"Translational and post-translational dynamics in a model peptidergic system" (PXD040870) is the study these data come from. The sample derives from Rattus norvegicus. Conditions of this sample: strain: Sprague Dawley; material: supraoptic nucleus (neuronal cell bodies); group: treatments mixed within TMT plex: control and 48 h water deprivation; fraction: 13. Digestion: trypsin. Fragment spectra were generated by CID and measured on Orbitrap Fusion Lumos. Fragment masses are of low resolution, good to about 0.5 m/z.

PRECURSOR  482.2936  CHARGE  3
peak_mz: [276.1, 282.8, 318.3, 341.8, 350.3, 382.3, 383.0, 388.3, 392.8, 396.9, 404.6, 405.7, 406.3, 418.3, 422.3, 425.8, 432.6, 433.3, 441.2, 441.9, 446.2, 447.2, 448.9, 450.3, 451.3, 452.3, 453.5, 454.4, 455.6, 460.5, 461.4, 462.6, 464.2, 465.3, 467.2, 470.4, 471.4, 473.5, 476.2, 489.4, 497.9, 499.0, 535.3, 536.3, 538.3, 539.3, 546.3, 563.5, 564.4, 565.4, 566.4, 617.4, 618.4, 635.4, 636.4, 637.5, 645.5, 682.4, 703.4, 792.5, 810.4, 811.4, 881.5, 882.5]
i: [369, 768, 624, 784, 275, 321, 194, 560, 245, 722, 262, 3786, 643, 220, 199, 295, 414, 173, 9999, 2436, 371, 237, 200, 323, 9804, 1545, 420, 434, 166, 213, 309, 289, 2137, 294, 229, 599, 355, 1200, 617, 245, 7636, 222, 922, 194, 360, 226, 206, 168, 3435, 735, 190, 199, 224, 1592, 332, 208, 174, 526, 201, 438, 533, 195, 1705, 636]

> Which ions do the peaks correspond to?
451.3: y(1) +K[+304.2071]
564.4: y(2) +L
635.4: y(3) +A
382.3: y(4)²⁺ +Q
406.3: b(1) +[+304.2071]-T
535.3: b(2) +E
682.4: b(3) +F
810.4: b(4) +Q
405.7: b(4)²⁺
881.5: b(5) +A
441.2: b(5)²⁺
497.9: b(6)²⁺ +L
618.4: y(3)-NH3
452.3: y(1) iso1
536.3: b(2) iso1
565.4: y(2) iso1
636.4: y(3) iso1
811.4: b(4) iso1
882.5: b(5) iso1

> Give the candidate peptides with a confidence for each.
- [+304.2071]-TEFQALK[+304.2071] (0.99)

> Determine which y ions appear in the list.
y1, y2, y3 and y4.